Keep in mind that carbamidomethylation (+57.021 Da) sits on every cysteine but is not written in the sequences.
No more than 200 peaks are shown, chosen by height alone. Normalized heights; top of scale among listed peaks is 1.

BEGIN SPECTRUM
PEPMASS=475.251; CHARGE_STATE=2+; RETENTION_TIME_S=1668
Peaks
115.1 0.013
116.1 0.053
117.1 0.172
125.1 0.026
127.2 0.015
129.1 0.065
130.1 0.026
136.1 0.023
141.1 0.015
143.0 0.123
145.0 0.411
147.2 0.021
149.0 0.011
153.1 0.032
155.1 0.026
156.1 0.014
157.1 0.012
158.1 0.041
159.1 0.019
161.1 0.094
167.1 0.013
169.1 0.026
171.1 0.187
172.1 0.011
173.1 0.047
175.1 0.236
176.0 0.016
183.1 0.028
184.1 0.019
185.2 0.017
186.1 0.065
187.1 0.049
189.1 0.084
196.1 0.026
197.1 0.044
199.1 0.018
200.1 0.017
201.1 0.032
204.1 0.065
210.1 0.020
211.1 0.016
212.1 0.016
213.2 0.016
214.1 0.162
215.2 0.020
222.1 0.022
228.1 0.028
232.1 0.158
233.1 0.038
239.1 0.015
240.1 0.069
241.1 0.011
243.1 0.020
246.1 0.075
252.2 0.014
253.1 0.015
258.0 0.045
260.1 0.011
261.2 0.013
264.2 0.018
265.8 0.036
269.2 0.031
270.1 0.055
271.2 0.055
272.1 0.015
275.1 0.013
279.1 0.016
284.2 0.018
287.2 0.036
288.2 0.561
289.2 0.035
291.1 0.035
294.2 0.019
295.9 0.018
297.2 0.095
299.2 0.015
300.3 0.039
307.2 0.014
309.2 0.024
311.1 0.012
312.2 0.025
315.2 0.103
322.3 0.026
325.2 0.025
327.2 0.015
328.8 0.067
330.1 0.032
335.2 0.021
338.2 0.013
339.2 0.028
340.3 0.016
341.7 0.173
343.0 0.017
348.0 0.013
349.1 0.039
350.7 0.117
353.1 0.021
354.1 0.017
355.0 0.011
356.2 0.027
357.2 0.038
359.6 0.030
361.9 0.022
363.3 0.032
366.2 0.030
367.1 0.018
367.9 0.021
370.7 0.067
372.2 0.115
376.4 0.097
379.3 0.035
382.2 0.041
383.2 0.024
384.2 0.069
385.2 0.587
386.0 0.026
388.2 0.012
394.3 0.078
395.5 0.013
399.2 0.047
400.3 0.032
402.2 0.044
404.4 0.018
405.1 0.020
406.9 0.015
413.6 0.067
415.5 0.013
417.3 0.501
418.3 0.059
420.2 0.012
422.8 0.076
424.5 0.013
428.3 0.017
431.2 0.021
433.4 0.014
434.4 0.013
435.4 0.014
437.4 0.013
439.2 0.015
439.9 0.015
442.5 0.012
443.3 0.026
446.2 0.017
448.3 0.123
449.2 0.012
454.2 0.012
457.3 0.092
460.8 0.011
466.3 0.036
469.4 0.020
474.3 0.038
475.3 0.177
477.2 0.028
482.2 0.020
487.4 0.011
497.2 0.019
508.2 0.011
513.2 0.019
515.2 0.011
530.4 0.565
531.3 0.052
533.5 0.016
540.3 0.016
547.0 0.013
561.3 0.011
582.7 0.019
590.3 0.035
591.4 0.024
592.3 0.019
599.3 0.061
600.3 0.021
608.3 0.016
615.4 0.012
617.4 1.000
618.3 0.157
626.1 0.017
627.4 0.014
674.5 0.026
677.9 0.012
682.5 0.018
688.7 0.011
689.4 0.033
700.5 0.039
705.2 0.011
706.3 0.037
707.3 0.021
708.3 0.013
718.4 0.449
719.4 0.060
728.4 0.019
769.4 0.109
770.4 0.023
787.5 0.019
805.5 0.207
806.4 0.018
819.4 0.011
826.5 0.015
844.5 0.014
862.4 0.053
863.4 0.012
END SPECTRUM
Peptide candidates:
1. SGSTSIEIR [99%]
Modifications: none
Chemical formula: C38H68N12O16
Monoisotopic mass: 948.4876 Da
Order not fixed by the main ion series: S1-G2
Fragment ions: y5 (617.4) | y4 (530.4) | y2 (288.2) | y3 (417.3) | y6 (718.4) | b2 (145.0) | y1 (175.1) | y7 (805.5) | a2 (117.1) | b3-H2O (214.1) | b3 (232.1) | y5+i (618.3) | y6-H2O²⁺ (350.7) | b4-H2O (315.2) | a3 (204.1) | y5-H2O (599.3) | y6+i (719.4) | y3+i (418.3) | y4+i (531.3) | y3-H2O (399.2) | b5-H2O (402.2) | y6-H2O (700.5) | y7+i (806.4)

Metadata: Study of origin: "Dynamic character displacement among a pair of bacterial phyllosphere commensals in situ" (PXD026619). The study's record names Rhizobium sp. Leaf68 and Sphingomonas sp. Leaf257. Protein digestion was performed with trypsin. Instrument used: Orbitrap Fusion. Fragmentation used: HCD. Fragment masses are of low resolution, good to about 0.5 m/z.